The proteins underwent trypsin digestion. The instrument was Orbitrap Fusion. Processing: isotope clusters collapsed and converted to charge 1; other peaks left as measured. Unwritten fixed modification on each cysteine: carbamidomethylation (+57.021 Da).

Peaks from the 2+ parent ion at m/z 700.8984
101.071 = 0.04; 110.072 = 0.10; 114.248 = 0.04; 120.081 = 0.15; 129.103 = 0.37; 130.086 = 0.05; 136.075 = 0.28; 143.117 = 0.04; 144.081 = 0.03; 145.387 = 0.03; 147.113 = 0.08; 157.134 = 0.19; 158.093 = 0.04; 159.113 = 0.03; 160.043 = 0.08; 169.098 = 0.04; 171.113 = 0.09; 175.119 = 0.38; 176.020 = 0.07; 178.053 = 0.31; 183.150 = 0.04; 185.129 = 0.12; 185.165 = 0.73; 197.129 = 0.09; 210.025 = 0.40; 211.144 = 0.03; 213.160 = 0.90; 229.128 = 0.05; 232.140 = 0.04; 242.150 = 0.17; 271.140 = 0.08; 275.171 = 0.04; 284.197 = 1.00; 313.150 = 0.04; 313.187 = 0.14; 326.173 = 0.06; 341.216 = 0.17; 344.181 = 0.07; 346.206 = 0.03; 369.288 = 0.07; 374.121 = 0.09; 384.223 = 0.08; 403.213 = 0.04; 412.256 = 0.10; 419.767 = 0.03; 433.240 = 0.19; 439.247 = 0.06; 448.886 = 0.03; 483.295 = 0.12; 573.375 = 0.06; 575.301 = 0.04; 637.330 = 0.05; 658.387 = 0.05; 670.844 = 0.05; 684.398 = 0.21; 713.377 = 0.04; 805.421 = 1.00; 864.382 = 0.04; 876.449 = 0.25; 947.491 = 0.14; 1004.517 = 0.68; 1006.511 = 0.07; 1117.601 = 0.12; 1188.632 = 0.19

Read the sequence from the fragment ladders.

The 2+ precursor at m/z 700.8984 corresponds to a neutral mass of 1399.782 Da.

y series, read from the C-terminus, starting from water plus a proton (19.018):
y1 147.113: +128.095 = K
y2 275.171: +128.058 = Q
y3 346.206: +71.035 = A
y4 433.240: +87.034 = S
y6 637.330: +204.090 = maybe F + G; order not shown
y8 805.421: +168.091 = maybe A + P; order not shown
y9 876.449: +71.028 = A
y10 947.491: +71.042 = A
y11 1004.517: +57.026 = G
y12 1117.601: +113.084 = L/I
y13 1188.632: +71.031 = A
MH+ exceeds the last y ion by 212.16, corresponding to maybe L/I + V; order not shown

b ions: N-terminus first, starting mass one proton (1.007):
b2 213.160: +212.153 = maybe L/I + V; order not shown
b3 284.197: +71.037 = A

Combined: (212.153 Da)ALGAA(168.091 Da)(204.090 Da)SAQK. These steps give only the mass of each gap. Each L may be isoleucine.

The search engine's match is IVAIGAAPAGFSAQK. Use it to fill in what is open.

212.153: IV, 212.152 by calculation
168.091: PA, 168.090 by calculation
204.090: GF, 204.090 by calculation
The peptide's calculated mass is 1399.782 Da.

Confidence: high, 99%
Interpreted peaks: 805.421 [y8] | 284.197 [b3] | 213.160 [b2] | 185.165 [a2] | 1004.517 [y11] | 129.103 [y1-H2O] | 876.449 [y9] | 433.240 [y4] | 157.134 [internal-AI-CO] | 1188.632 [y13] | 341.216 [internal-VAIG] | 242.150 [internal-AIG] | 120.081 [imm F] | 947.491 [y10] | 313.187 [internal-AIGA] | 1117.601 [y12] | 185.129 [internal-AI] | 171.113 [internal-VA] | 147.113 [y1] | 637.330 [y6] | 130.086 [y1-NH3] | 101.071 [imm Q] | 403.213 [y8++] | 275.171 [y2] | 143.117 [internal-VA-CO] | 169.098 [internal-AP] | 346.206 [y3]